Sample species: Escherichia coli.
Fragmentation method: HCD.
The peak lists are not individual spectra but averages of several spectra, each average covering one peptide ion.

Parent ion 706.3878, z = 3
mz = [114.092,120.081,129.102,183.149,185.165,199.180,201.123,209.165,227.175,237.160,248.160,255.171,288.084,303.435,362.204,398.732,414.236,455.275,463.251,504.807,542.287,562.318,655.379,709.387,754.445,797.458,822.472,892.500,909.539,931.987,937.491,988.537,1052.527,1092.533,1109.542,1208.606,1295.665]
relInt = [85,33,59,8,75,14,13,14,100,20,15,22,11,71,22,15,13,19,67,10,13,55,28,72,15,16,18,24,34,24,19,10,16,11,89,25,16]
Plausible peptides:
1) [+42.0106]-VLGDKIQLVGDDLFVTNTK (confident)
Monoisotopic mass: 2116.1416 Da | Explained intensity: 78% | From protein: Enolase (eno, P0A6P9) | Residues: 307-325 | Species: Escherichia coli
Peak identities: y2 (248.16); y3 (362.20); y4 (463.25); y5 (562.32); y6 (709.39); y7 (822.47); y8 (937.49); y9 (1052.53); y10 (1109.54); y11 (1208.61); y17++ (931.99); y18++ (988.54); b2 (255.17); b7++ (398.73); b8 (909.54); b8++ (455.28); b9++ (504.81); b12 (1295.67); y1-H2O (129.10); y10-NH3 (1092.53); b2-H2O (237.16); b8-NH3 (892.50); a1 (114.09); a2 (227.18); int(VT) (201.12); int(GDD) (288.08); int(LGDK) (414.24); imm(F) (120.08)